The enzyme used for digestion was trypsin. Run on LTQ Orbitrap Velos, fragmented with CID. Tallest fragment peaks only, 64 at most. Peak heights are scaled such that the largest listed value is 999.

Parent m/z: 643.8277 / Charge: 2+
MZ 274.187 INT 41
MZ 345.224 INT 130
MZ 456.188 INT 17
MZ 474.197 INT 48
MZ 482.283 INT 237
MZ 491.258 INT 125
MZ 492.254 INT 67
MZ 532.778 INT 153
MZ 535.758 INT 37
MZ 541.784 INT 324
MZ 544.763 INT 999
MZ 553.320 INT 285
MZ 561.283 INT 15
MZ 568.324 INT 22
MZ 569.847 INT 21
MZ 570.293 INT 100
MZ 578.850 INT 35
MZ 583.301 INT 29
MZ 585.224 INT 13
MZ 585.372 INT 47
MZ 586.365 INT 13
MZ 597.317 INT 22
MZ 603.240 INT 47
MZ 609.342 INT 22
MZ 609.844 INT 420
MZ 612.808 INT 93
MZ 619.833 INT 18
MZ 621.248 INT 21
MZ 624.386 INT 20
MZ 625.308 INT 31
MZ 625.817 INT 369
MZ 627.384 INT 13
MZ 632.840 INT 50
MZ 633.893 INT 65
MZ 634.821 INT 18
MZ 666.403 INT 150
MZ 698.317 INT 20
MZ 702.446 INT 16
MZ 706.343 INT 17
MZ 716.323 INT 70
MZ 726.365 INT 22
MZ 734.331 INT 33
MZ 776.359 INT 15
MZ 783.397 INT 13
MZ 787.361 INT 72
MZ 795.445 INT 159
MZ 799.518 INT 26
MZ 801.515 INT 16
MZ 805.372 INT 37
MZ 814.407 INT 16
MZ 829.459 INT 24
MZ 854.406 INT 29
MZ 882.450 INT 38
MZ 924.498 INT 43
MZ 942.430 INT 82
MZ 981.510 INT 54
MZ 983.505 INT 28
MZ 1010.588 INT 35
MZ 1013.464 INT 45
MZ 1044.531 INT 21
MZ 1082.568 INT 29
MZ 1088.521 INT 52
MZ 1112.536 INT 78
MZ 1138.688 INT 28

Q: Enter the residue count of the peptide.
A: It contains 12 residues.

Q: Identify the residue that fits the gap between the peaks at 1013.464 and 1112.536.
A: The difference is 99.072, which corresponds to valine (V), residue mass 99.068.

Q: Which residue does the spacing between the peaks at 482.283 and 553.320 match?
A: A difference of 71.037 is observed; it matches alanine (A), residue mass 71.037.

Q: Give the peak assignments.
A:
274.187,y2
345.224,y3
482.283,y4
553.320,y5
666.403,y6
795.445,y7
981.510,y9
491.258,y9^2
541.784,y10^2
570.293,y11^2
621.248,b6
734.331,b7
805.372,b8
942.430,b9
1013.464,b10
1112.536,b11
532.778,y10-18^2
561.283,y11-18^2
474.197,b5-18
603.240,b6-18
716.323,b7-18
787.361,b8-18
706.343,a7
634.821,parent-18^2

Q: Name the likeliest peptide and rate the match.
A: FGTGEEIAHAVR (confidence 99%)

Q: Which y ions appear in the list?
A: y2, y3, y4, y5, y6, y7, y9, y10 and y11.

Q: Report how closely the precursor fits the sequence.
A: A theoretical m/z of 643.8280 puts the error at -0.5 ppm.

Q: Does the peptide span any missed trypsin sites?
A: No missed sites.

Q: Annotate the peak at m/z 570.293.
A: What appears at m/z 570.293 is y11^2, namely the last 11 residues (GTGEEIAHAVR), charge 2+.